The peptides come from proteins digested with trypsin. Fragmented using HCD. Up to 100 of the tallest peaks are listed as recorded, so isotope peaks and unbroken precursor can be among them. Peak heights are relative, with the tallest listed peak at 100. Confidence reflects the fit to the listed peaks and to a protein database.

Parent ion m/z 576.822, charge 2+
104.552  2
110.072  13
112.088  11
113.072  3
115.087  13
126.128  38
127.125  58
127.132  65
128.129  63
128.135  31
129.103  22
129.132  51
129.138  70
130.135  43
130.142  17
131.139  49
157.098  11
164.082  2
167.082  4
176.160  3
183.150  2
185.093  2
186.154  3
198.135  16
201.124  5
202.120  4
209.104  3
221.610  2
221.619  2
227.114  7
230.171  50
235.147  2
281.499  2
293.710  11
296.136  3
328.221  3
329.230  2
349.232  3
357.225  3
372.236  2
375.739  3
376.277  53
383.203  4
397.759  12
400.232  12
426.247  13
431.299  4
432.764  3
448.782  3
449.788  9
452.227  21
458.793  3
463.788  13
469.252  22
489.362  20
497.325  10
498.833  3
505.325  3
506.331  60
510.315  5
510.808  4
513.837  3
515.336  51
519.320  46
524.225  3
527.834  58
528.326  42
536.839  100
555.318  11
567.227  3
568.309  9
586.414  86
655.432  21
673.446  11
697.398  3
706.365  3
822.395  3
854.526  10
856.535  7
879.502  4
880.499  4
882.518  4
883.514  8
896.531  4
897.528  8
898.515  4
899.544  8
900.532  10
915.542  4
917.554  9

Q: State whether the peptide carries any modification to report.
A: Yes, record acetylation on the N-terminus, phosphorylation on T4 and a TMT 6/10/11-plex tag on K7.

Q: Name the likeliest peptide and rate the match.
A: (+42.01)-MIVT(+79.97)PLK(+229.16)
Estimated confidence: highly likely
Lower-ranked matches: -

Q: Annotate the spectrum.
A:
* 376.277 = y_1
* 489.362 = y_2
* 586.414 = y_3
* 567.227 = b_4
* 469.252 = b_4-98
* 527.834 = prec-98^2
* 568.309 = prec-17^2
* 230.171 = cleaved tag
* 126.128 = tag reporter
* 127.125 = tag reporter
* 127.132 = tag reporter
* 128.129 = tag reporter
* 128.135 = tag reporter
* 129.132 = tag reporter
* 129.138 = tag reporter
* 130.135 = tag reporter
* 130.142 = tag reporter
* 131.139 = tag reporter